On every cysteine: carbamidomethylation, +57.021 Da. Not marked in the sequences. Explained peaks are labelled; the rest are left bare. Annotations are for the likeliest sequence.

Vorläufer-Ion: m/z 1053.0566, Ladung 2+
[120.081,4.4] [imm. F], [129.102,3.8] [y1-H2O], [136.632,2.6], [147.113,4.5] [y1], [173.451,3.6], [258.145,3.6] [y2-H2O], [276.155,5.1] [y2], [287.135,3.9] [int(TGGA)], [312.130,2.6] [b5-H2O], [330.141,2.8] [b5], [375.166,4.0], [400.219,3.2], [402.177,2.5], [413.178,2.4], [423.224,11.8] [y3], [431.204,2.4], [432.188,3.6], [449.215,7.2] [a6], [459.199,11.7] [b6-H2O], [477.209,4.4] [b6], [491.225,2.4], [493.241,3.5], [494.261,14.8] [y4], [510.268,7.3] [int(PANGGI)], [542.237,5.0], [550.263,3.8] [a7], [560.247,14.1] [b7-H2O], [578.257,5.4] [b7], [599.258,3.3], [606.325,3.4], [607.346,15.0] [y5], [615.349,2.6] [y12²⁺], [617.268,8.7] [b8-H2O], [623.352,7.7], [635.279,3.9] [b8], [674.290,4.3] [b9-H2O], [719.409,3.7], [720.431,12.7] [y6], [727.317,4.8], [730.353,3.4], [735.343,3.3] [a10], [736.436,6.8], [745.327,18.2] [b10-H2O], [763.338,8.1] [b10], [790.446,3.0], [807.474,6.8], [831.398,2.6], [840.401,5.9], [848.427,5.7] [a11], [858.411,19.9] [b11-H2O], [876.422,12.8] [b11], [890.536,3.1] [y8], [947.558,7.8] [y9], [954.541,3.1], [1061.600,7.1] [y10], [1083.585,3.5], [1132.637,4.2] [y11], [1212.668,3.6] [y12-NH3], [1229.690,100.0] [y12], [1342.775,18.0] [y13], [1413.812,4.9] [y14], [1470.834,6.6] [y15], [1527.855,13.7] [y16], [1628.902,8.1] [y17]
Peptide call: GAGSGFTGGALPANGGIILAFEK - almost certain, 99%
Modifications: none | Bond coverage: 17 of 22

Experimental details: Species listed for the study: Sulfurospirillum multivorans and Sulfurospirillum cavolei NBRC 109482. Proteins were cut into peptides with trypsin. Instrument: Orbitrap Fusion, HCD.